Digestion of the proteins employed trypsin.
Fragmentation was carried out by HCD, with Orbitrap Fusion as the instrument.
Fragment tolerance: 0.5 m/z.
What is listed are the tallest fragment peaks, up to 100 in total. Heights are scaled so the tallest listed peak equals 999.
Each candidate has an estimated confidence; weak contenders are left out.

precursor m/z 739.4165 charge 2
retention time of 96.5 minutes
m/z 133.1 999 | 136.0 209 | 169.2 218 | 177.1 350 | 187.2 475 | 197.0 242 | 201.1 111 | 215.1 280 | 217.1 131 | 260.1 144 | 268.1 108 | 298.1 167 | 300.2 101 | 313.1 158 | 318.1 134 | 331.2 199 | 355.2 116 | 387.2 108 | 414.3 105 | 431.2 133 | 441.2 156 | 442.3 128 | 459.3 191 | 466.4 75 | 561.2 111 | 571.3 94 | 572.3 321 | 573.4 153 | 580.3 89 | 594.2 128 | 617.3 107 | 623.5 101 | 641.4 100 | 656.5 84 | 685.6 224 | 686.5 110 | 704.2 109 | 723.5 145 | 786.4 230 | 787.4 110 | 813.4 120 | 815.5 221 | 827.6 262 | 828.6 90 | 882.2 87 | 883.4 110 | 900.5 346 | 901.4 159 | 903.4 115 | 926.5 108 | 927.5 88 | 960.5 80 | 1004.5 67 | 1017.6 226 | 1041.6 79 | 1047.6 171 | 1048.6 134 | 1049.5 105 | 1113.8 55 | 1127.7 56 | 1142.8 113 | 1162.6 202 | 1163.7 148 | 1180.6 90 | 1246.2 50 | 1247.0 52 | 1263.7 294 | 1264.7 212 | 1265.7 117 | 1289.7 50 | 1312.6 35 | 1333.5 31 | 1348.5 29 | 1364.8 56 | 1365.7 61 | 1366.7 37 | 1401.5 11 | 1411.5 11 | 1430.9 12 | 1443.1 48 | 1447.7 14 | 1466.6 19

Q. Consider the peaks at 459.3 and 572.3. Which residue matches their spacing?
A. Gap 113.0: leucine or isoleucine (L/I), residue mass 113.1.

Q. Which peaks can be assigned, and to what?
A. y2 = 260.1, y3 = 331.2, y4 = 459.3, y5 = 572.3, y6 = 685.6, y7 = 786.4, y8 = 900.5, y9 = 1047.6, y10 = 1162.6, y11 = 1263.7, y12 = 1364.8, b2 = 215.1, b4 = 431.2, y4-H2O = 441.2, b2-H2O = 197.0, b3-H2O = 298.1, a2 = 187.2, y5 isotope = 573.4, y6 isotope = 686.5, y7 isotope = 787.4, y8 isotope = 901.4, y9 isotope = 1048.6, y10 isotope = 1163.7, y11 isotope = 1264.7

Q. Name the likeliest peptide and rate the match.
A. LTTDFNTILQALK (prob. 0.99)

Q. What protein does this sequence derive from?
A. Lupus La protein homolog A (ssb-a, P28048), residues 61 to 73; the same sequence is also encoded elsewhere (other genes: 2).

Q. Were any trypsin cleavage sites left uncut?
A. No site was missed.

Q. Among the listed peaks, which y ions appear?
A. y2, y3, y4, y5, y6, y7, y8, y9, y10, y11 and y12.

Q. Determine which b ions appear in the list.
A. b2 and b4.